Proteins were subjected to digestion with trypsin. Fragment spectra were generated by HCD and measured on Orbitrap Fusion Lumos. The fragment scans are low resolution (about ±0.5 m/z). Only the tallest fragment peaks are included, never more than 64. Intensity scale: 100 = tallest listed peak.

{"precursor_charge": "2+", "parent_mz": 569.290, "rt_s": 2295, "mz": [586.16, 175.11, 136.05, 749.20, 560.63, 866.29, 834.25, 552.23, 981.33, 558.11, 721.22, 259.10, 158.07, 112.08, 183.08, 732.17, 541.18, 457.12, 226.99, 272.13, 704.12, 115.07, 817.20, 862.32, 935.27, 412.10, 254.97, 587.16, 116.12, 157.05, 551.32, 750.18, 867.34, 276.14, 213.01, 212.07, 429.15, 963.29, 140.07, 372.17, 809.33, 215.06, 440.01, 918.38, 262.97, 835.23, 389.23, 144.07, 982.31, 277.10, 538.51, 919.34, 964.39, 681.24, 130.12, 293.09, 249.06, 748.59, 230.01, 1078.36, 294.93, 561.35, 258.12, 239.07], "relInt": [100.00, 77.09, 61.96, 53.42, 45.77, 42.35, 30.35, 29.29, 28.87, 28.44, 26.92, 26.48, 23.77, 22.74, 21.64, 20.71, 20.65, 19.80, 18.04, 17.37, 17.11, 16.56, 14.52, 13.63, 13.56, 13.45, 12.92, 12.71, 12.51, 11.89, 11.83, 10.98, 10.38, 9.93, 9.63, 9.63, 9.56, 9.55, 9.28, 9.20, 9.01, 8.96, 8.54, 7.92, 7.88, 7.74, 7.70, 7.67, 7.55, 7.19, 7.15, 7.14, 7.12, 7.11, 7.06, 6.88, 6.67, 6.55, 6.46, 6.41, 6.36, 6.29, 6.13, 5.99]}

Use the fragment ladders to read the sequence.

Given a precursor m/z of 569.290 and a charge of 2+, the neutral mass equals 1136.565 Da.

The y series is read from the C-terminus and starts from water plus a proton (19.018):
y1 175.11: +156.09 = R
y2 276.14: +101.03 = T
y3 389.23: +113.09 = L/I
y4 552.23: +163.00 = Y
y5 681.24: +129.01 = E
y? 809.33: +128.09 = a gap that could be K/Q, or A + G
y? 866.29: +56.96 = G
y? 981.33: +115.04 = D
Going from the last y ion to the whole peptide (MH+): 156.24 = R

b series from the N-terminal end, starting value H+ (1.007):
b2 272.13: +271.12 = a gap that could be D + R
b? 457.12: +184.99 = a gap that could be A + N, or G + K/Q
b? 586.16: +129.04 = E
b? 749.20: +163.04 = Y
b? 862.32: +113.12 = L/I
b? 963.29: +100.97 = T
Step from the final b ion to the whole peptide (MH+ - H2O): 156.27 = R

These steps get as far as RDG(128.09 Da)EYLTR, leaving the gaps open. Mass does not tell L from I, so L stands for either.

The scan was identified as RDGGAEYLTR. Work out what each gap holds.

Gap 128.09 -> GA (128.059)
Whole peptide: calculated 1136.557 Da, measured 1136.565.

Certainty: 0.99
Fragment matches: 136.05 [Imm-Y], 157.05 [y1-18], 158.07 [y1-17], 175.11 [y1], 254.97 [b2-17], 258.12 [y2-18], 259.10 [y2-17], 272.13 [b2], 276.14 [y2], 372.17 [y3-17], 389.23 [y3], 429.15 [a5], 440.01 [b5-17], 457.12 [b5], 552.23 [y4], 560.63 [prec-18^2], 586.16 [b6], 587.16 [b6 iso1], 681.24 [y5], 721.22 [a7], 732.17 [b7-17], 749.20 [b7], 750.18 [b7 iso1], 809.33 [y7], 862.32 [b8], 866.29 [y8], 867.34 [y8 iso1], 963.29 [b9], 981.33 [y9], 982.31 [y9 iso1]